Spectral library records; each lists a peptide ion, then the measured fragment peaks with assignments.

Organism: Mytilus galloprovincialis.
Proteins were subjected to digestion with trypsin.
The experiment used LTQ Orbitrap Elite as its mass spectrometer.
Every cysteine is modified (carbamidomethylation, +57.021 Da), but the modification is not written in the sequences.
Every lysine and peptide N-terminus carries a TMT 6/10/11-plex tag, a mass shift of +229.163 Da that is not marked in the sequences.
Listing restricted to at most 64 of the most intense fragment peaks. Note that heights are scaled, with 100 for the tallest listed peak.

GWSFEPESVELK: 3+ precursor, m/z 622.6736
    108.819 Th / 13
    120.081 Th / 45 immonium F
    155.030 Th / 13
    199.108 Th / 35
    203.101 Th / 24
    227.103 Th / 29
    230.171 Th / 82 cleaved tag
    245.046 Th / 14
    251.247 Th / 58
    253.254 Th / 74
    255.248 Th / 69
    255.261 Th / 47
    257.255 Th / 47
    257.268 Th / 32
    259.261 Th / 64
    261.268 Th / 30
    270.971 Th / 17
    272.513 Th / 13
    296.124 Th / 34
    309.739 Th / 13
    349.243 Th / 13
    368.218 Th / 14
    376.275 Th / 70 y1
    384.811 Th / 13
    385.238 Th / 13
    399.614 Th / 18
    419.951 Th / 13
    473.271 Th / 27 b2
    476.850 Th / 14
    489.359 Th / 56 y2
    492.264 Th / 13
    513.754 Th / 14
    525.273 Th / 14
    532.307 Th / 17 a3
    560.302 Th / 66 b3
    582.606 Th / 14
    587.329 Th / 15
    609.785 Th / 15
    613.916 Th / 15
    618.400 Th / 34 y3
    679.375 Th / 43 a4
    690.247 Th / 16
    707.371 Th / 39 b4
    734.933 Th / 21
    748.103 Th / 16
    761.303 Th / 15
    805.278 Th / 17
    808.418 Th / 22 a5
    836.411 Th / 100 b5
    890.432 Th / 21
    920.036 Th / 18
    1038.981 Th / 18
    1088.821 Th / 20
    1171.875 Th / 18
    1216.896 Th / 20
    1226.784 Th / 20
    1267.219 Th / 21
    1310.973 Th / 24
    1586.261 Th / 24
    1626.847 Th / 24
    1801.406 Th / 27
    1806.998 Th / 27
    1818.500 Th / 26
    1833.504 Th / 26
Conf.: very strong, 99%

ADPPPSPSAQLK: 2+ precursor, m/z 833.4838
    157.097 Th / 4 internal-PS-28
    167.082 Th / 3 internal-PS-18
    167.118 Th / 4 internal-PP-28
    173.150 Th / 3
    185.092 Th / 7 internal-PS
    186.153 Th / 3
    188.160 Th / 4
    195.113 Th / 6 internal-PP
    213.087 Th / 3 internal-DP
    229.167 Th / 2
    230.170 Th / 55 cleaved tag
    251.248 Th / 42
    253.241 Th / 40
    253.254 Th / 39
    255.248 Th / 54
    255.261 Th / 37
    257.255 Th / 31
    259.262 Th / 25
    259.274 Th / 29
    264.135 Th / 2 internal-PPS-18
    273.212 Th / 15 a1
    282.145 Th / 6 internal-PPS
    301.207 Th / 15 b1
    318.234 Th / 3
    344.249 Th / 20
    376.276 Th / 15 y1
    379.197 Th / 4 internal-PPPS
    384.187 Th / 4 internal-PSAQ
    415.232 Th / 3
    416.234 Th / 100 b2
    425.306 Th / 4
    436.773 Th / 2 y6^2
    489.359 Th / 13 y2
    509.271 Th / 2
    513.287 Th / 15 b3
    537.266 Th / 3 internal-PPSPSA
    577.343 Th / 4 y9^2
    600.390 Th / 2 y3-17
    610.339 Th / 2 b4
    617.419 Th / 8 y3
    632.867 Th / 2
    665.325 Th / 4
    681.353 Th / 2
    688.456 Th / 6 y4
    717.427 Th / 2
    750.413 Th / 2
    762.375 Th / 3
    775.487 Th / 7 y5
    778.408 Th / 3
    794.425 Th / 3 b6
    872.540 Th / 30 y6
    959.571 Th / 9 y7
    996.542 Th / 3
    999.556 Th / 3
    1009.014 Th / 2
    1038.611 Th / 2 y8-18
    1039.589 Th / 2 y8-17
    1056.624 Th / 23 y8
    1093.598 Th / 2
    1095.607 Th / 3
    1153.676 Th / 32 y9
    1192.911 Th / 2
    1250.727 Th / 19 y10
    1370.753 Th / 2
Conf.: very strong, 99%

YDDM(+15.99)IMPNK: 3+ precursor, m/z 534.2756
    104.052 Th / 8 immonium M
    110.071 Th / 10
    120.081 Th / 7
    132.081 Th / 11
    136.076 Th / 17 immonium Y
    159.092 Th / 41
    170.060 Th / 31
    175.119 Th / 16
    230.170 Th / 43 cleaved tag
    251.247 Th / 32
    253.241 Th / 29
    253.254 Th / 27
    255.248 Th / 36
    257.255 Th / 34
    257.267 Th / 35
    259.262 Th / 37
    259.274 Th / 31
    285.086 Th / 6
    304.162 Th / 25
    376.275 Th / 20 y1
    476.267 Th / 15
    490.319 Th / 20 y2
    508.260 Th / 14 b2
    559.302 Th / 7
    587.302 Th / 17
    587.371 Th / 46 y3
    623.288 Th / 100 b3
    700.380 Th / 9
    706.325 Th / 17 b4-64
    770.322 Th / 35 b4
Conf.: very strong, 98%

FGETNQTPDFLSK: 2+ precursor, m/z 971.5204
    120.081 Th / 2 immonium F
    136.075 Th / 1
    169.097 Th / 2
    173.150 Th / 5
    175.156 Th / 2
    186.153 Th / 6
    188.160 Th / 4
    213.087 Th / 10
    216.097 Th / 2
    229.166 Th / 2
    230.170 Th / 70 cleaved tag
    253.242 Th / 38
    253.254 Th / 100
    257.254 Th / 44
    261.269 Th / 51
    327.130 Th / 2
    344.157 Th / 2 internal-TNQ
    349.243 Th / 10 a1
    351.311 Th / 2
    358.228 Th / 2
    360.155 Th / 7 internal-PDF
    376.275 Th / 14 y1
    377.238 Th / 10 b1
    433.207 Th / 1
    434.260 Th / 8 b2
    463.307 Th / 18 y2
    485.209 Th / 2
    505.317 Th / 3
    516.333 Th / 2
    535.307 Th / 10 a3
    544.329 Th / 3
    563.302 Th / 18 b3
    576.391 Th / 5 y3
    617.370 Th / 1
    620.320 Th / 1
    627.367 Th / 2
    636.355 Th / 5 a4
    645.376 Th / 7
    664.350 Th / 8 b4
    691.392 Th / 2
    706.368 Th / 1
    723.460 Th / 13 y4
    733.370 Th / 2
    750.396 Th / 5 a5
    758.460 Th / 3
    778.386 Th / 15 b5
    781.419 Th / 2
    795.418 Th / 8
    878.456 Th / 12 a6
    887.499 Th / 4
    906.450 Th / 14 b6
    935.538 Th / 22 y6
    962.465 Th / 3
    979.500 Th / 6 a7
    989.478 Th / 2
    1007.498 Th / 8 b7
    1036.585 Th / 4 y7
    1147.592 Th / 1
    1202.540 Th / 3
    1219.575 Th / 5 b9
    1220.563 Th / 3
    1338.630 Th / 2
    1366.632 Th / 1
    1787.879 Th / 2
Conf.: very strong, 99%

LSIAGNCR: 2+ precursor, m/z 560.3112
    112.087 Th / 5 immonium R-17
    133.043 Th / 12 immonium C(cam)
    158.092 Th / 9 y1-17
    173.128 Th / 6
    173.150 Th / 4
    175.119 Th / 25 y1
    186.153 Th / 9
    188.160 Th / 11
    201.123 Th / 6
    230.170 Th / 100 cleaved tag
    251.247 Th / 64
    253.254 Th / 92
    255.248 Th / 74
    255.261 Th / 63
    257.255 Th / 98
    259.262 Th / 88
    259.274 Th / 77
    261.269 Th / 93
    272.160 Th / 6 internal-SIA
    289.208 Th / 4
    301.207 Th / 4
    315.259 Th / 20 a1
    317.202 Th / 7
    318.123 Th / 20 y2-17
    335.150 Th / 6 y2
    343.254 Th / 18 b1
    351.311 Th / 5
    376.276 Th / 11
    402.291 Th / 7 a2
    415.250 Th / 14
    430.286 Th / 32 b2
    432.165 Th / 11 y3-17
    472.160 Th / 6
    473.329 Th / 6
    486.324 Th / 9
    487.301 Th / 5
    489.187 Th / 7 y4-17
    506.214 Th / 6 y4
    514.319 Th / 7
    515.375 Th / 12 a3
    534.344 Th / 6
    543.197 Th / 5
    543.370 Th / 24 b3
    549.333 Th / 5
    558.380 Th / 4
    577.251 Th / 12 y5
    604.370 Th / 11
    614.408 Th / 18 b4
    671.428 Th / 15 b5
    690.337 Th / 7 y6
    690.436 Th / 5
    757.476 Th / 6 a6
    777.368 Th / 28 y7
    785.471 Th / 8 b6
    890.449 Th / 8
    944.455 Th / 5
    947.472 Th / 6
    961.485 Th / 15
    962.487 Th / 46
    962.573 Th / 6
    964.498 Th / 43
    964.584 Th / 7
    1119.612 Th / 17 prec
    1119.709 Th / 10
Conf.: very strong, 99%